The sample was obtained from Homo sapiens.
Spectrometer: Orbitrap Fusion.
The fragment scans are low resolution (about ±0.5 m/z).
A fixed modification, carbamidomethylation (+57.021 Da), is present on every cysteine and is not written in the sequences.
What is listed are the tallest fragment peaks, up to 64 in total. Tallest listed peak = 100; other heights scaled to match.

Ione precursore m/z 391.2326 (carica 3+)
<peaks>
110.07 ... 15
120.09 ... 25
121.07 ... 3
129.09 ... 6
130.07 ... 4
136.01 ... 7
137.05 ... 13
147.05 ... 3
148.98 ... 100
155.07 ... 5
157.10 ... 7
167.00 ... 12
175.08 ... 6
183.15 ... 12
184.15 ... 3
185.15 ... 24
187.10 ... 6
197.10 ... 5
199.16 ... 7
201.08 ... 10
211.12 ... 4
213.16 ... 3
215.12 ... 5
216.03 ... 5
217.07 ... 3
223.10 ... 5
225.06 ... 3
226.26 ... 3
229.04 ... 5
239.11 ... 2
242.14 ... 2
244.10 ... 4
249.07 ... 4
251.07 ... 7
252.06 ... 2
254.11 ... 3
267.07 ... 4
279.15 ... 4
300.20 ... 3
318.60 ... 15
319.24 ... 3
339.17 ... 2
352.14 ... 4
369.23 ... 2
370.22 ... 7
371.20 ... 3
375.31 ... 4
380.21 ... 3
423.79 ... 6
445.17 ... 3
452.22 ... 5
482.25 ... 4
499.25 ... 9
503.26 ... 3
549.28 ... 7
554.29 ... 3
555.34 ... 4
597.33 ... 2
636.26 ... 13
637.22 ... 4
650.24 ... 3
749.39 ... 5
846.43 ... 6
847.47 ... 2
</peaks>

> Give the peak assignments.
110.07 Imm-H | 185.15 y1+ | 213.16 b2+ | 318.60 y5++ | 370.22 y3+ | 375.31 y6++ | 423.79 y7++ | 482.25 y4-NH3+ | 499.25 y4+ | 636.26 y5+ | 637.22 y5+ 13C | 749.39 y6+ | 846.43 y7+ | 847.47 y7+ 13C

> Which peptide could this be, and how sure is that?
VLIPIHEANR[Label:13C(6)15N(4)] (confident)

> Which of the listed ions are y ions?
y1, y3, y4, y5, y6 and y7.

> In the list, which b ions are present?
b2.

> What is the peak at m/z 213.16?
The ion b2+ gives the peak at m/z 213.16; it corresponds to the first 2 residues (VL), charge 1+.